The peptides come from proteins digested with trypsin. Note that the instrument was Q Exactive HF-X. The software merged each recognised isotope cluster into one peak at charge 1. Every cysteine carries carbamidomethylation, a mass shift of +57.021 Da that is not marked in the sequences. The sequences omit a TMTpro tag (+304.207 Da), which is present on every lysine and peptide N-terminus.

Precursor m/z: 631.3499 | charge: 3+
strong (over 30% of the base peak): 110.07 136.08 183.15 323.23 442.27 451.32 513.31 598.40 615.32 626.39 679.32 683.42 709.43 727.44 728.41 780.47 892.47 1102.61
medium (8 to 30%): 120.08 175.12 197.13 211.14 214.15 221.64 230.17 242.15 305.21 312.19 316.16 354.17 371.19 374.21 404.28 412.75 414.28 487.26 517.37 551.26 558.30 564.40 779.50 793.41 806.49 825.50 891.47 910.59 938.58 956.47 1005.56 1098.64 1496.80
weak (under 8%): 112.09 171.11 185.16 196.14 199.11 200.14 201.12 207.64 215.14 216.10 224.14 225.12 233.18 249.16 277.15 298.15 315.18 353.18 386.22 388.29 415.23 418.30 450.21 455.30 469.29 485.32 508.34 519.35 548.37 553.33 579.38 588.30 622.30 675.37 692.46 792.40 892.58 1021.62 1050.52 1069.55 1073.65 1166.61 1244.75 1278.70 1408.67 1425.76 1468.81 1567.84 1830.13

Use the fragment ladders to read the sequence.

The precursor at m/z 631.3499 with charge 3+ has a neutral mass of 1891.028 Da.

With water plus a proton (19.018) as the starting point, the y ladder from the C-terminus reads:
y1 175.12: +156.10 = R
y? 450.21: +275.09 = possibly M(+15.99) + Q
y? 551.26: +101.05 = T
y? 622.30: +71.04 = A
y? 679.32: +57.02 = G
y? 792.40: +113.08 = L/I
Remainder from the last y ion to MH+: 1099.64 = unidentified residues

The b ladder begins at 1.007 (a proton) and is read from the N-terminus:
b1 442.27: +441.26 = H with the terminal +304.21
b2 513.31: +71.04 = A
b3 626.39: +113.08 = L/I
b4 727.44: +101.05 = T

The complement of y 792.40 lies 373.20 from b 727.44: unidentified residues

These singly charged ions give only part of the sequence: HALT{373.20}LGAT{275.09}R. L stands for leucine or isoleucine, which have the same mass.

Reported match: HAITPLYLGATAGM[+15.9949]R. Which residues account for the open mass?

373.20 Da is PLY, whose residues add up to 373.200.
275.09 Da is AGM[+15.9949], whose residues add up to 275.094.
Total: 1891.031 Da calculated, 1891.028 Da from the precursor.

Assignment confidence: 99%
Peak labels: 110.07 [imm H] | 112.09 [imm R-NH3] | 136.08 [imm Y] | 175.12 [y1] | 221.64 [b1++] | 242.15 [internal LGA] | 305.21 [tag ion] | 312.19 [internal ITP] | 315.18 [y3-CH4SO] | 374.21 [internal PLY] | 386.22 [y4-CH4SO] | 412.75 [b5++] | 414.28 [a1] | 442.27 [b1] | 450.21 [y4] | 469.29 [b6++] | 485.32 [a2] | 487.26 [y5-CH4SO] | 513.31 [b2] | 551.26 [y5] | 558.30 [y6-CH4SO] | 598.40 [a3] | 615.32 [y7-CH4SO] | 622.30 [y6] | 626.39 [b3] | 679.32 [y7] | 709.43 [b4-H2O] | 727.44 [b4] | 728.41 [y8-CH4SO] | 792.40 [y8] | 806.49 [b5-H2O] | 891.47 [y9-CH4SO]